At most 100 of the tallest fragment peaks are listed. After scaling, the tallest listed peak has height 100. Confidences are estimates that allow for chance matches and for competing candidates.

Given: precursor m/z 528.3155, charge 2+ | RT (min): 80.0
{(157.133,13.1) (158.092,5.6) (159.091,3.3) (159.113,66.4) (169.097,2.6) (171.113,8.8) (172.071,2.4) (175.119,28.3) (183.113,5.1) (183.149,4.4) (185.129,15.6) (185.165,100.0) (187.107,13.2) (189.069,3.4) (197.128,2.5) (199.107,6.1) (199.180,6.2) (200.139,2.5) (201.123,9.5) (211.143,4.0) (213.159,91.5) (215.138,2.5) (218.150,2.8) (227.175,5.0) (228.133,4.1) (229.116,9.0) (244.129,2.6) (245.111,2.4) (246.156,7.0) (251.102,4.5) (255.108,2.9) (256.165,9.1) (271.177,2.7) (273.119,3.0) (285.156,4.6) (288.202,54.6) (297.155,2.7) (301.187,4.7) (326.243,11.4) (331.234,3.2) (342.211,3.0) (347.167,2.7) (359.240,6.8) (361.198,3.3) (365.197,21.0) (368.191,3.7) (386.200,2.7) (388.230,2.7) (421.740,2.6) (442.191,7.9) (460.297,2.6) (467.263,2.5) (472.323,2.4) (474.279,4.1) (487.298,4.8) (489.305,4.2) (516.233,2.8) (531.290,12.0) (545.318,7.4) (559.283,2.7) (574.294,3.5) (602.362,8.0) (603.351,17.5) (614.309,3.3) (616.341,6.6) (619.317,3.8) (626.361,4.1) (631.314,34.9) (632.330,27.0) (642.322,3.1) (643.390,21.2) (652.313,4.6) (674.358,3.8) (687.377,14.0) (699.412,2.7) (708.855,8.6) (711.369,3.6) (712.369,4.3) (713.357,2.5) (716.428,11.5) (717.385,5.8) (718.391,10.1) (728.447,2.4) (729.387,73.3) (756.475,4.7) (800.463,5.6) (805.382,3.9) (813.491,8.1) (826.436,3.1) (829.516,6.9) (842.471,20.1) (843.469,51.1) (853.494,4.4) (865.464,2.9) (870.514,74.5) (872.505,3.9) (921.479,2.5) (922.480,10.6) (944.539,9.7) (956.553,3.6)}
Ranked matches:
1. ALALAEVAAAR 90%
2. VILPTGADLR via the M+1 peak 5%
The evidence is split between these peptides.
Modifications: none | Theoretical neutral mass: 1054.6135 Da | Precursor mass error: +2.8 ppm | Matched intensity: 10% | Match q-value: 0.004 | Protein match: DNA polymerase III, delta prime subunit, putative (SPO2741, Q5LPV8) | Species: Ruegeria pomeroyi | Residues whose order the peaks leave open: A1-L2
Fragment annotation, taking the likeliest candidate:
157.13	a2
158.09	y1-17
175.12	y1
185.13	b2
246.16	y2
256.17	b3
388.23	y4
487.30	y5
616.34	y6
687.38	y7
800.46	y8
853.49	y9-18
Probably mixed in: SVGGLNGLIAR, 2+, precursor 528.81. Ions: b2 187.11, b3 244.13, y3 359.24, y4 472.32, y6 643.39, y7 756.48, y8 813.49, y9 870.51

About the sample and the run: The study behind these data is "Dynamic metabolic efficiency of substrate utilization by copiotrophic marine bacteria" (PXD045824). Species listed for the study: Alteromonas macleodii and Ruegeria pomeroyi DSS-3. Sample conditions: strain: DSS-3; material: cells; medium: acetate. Digestion was done with trypsin. The instrument was Orbitrap Fusion.